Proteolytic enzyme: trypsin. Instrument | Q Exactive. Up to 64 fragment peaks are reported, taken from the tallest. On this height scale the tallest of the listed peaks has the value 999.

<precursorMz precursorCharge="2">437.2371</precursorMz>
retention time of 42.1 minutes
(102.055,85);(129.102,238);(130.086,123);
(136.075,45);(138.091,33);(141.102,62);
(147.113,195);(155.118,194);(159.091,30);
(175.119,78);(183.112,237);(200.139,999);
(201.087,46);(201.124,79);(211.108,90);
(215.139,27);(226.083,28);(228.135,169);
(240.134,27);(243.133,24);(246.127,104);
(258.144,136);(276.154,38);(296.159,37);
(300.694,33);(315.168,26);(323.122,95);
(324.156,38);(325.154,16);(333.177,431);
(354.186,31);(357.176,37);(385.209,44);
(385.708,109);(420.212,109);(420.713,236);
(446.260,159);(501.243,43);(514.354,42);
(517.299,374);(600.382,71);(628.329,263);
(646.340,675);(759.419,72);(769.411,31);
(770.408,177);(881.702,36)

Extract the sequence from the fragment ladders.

The precursor at m/z 437.2371 with charge 2+ has a neutral mass of 872.460 Da.

From a start of water plus a proton (19.018), the y ions read from the C-terminal end:
y1 147.113: +128.095 = K
y2 276.154: +129.041 = E
y3 333.177: +57.023 = G
y4 446.260: +113.083 = L/I
y5 517.299: +71.039 = A
y6 646.340: +129.041 = E
y7 759.419: +113.079 = L/I
MH+ - last y ion: 114.05 = N

b ladder as read from the N-terminus, with a proton (1.007) as the base:
b2 228.135: +227.128 = perhaps A + R, or L/I + N, or Q + V (order unknown)
b3 357.176: +129.041 = E

The peptide NLEALGEK is the match, with a theoretical mass of 872.460 Da. Note that the steps do not separate L from I.

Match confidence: 0.99
Fragment assignments: 147.113 (y1 +K), 276.154 (y2 +E), 333.177 (y3 +G), 446.260 (y4 +L), 517.299 (y5 +A), 646.340 (y6 +E), 759.419 (y7 +L), 228.135 (b2 +NL), 357.176 (b3 +E), 129.102 (y1-H2O), 130.086 (y1-NH3), 258.144 (y2-H2O), 315.168 (y3-H2O), 628.329 (y6-H2O), 211.108 (b2-NH3), 200.139 (a2), 201.087 (internal EA), 215.139 (internal LE-CO), 243.133 (internal LE), 102.055 (E immonium)